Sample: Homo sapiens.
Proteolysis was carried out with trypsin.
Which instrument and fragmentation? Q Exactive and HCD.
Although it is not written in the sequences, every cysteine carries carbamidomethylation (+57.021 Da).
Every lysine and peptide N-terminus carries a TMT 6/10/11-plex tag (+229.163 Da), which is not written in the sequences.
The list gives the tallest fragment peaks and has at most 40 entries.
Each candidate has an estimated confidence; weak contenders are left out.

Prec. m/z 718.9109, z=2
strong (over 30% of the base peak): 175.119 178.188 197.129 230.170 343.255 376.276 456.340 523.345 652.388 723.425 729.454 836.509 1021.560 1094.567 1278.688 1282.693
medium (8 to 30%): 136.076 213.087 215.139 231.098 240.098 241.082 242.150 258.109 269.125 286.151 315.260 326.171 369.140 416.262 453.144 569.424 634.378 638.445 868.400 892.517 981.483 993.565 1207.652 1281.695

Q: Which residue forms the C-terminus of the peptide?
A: Arginine, symbol R.

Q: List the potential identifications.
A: LILCYEIQR, 99%

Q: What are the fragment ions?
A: 230.170 is whole tag; 1021.560 is b6; 343.255 is b1; 175.119 is y1; 1094.567 is y8; 729.454 is b4; 456.340 is b2; 981.483 is y7; 136.076 is immonium Y; 569.424 is b3; 315.260 is a1; 416.262 is y3; 892.517 is b5; 868.400 is y6; 286.151 is y2-NH3; 453.144 is internal-CYE; 993.565 is a6

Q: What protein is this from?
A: Serine/threonine-protein kinase MRCK beta (CDC42BPB, Q9Y5S2), residues 1351 to 1359.

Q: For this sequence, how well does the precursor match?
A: The theoretical value, m/z 718.9103, yields a relative error of +0.9 ppm.